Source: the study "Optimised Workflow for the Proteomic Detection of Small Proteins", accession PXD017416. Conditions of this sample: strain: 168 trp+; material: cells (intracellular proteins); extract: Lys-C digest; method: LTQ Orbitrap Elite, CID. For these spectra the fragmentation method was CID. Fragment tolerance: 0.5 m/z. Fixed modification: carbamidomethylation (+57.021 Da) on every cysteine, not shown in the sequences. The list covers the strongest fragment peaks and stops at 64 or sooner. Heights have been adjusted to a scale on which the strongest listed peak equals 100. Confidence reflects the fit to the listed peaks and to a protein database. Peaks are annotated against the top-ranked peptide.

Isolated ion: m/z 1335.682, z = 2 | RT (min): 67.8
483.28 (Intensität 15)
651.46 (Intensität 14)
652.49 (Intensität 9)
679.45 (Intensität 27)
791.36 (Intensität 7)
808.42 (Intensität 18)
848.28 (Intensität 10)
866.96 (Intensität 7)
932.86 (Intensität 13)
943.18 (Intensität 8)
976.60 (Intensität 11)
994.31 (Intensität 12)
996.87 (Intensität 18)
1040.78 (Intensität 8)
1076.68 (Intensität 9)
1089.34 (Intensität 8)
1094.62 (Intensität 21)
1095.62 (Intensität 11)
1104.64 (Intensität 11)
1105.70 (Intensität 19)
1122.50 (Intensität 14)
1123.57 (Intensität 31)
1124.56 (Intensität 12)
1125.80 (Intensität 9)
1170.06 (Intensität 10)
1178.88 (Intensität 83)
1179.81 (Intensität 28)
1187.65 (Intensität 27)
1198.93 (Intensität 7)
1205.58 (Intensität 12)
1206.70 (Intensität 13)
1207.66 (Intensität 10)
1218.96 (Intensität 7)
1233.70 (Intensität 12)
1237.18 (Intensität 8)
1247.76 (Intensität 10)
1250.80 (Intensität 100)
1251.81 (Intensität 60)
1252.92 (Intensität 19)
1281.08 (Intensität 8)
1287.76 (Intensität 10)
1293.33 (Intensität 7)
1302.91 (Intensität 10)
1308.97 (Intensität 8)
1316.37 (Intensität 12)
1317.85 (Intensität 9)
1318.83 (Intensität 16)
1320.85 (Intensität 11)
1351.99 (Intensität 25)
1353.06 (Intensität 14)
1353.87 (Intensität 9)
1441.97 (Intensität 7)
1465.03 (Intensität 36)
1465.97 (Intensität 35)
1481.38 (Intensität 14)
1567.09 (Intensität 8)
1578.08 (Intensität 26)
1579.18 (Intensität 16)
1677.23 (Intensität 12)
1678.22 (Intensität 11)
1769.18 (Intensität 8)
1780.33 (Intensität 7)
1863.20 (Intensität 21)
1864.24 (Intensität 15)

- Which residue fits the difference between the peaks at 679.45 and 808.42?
  Spacing 128.97 -> glutamate (E), residue mass 129.04.

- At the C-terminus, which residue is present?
  K = lysine.

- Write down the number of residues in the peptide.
  A total of 23 residues.

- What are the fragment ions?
  - 483.28: b5+
- 651.46: a7+
- 679.45: b7+
- 791.36: b8-NH3+
- 808.42: b8+
- 976.60: b10-H2O+
- 996.87: y16++
- 1040.78: y7+
- 1076.68: b11-NH3+
- 1123.57: y19++
- 1206.70: b12+
- 1207.66: b12+ isotope
- 1233.70: y9-NH3+
- 1250.80: y9+
- 1251.81: y9+ isotope
- 1351.99: y10+
- 1353.06: y10+ isotope
- 1465.03: y11+
- 1465.97: y11+ isotope
- 1578.08: y12+
- 1579.18: y12+ isotope
- 1677.23: y13+
- 1678.22: y13+ isotope
- 1863.20: y15+
- 1864.24: y15+ isotope

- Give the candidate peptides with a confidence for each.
  * (-17.03)-QADQGPVEGEVILTPIQRWFFEK (confidence 99%)

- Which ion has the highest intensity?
  At m/z 1250.80 the ion is y9+, which denotes the last 9 residues (PIQRWFFEK), charge 1+.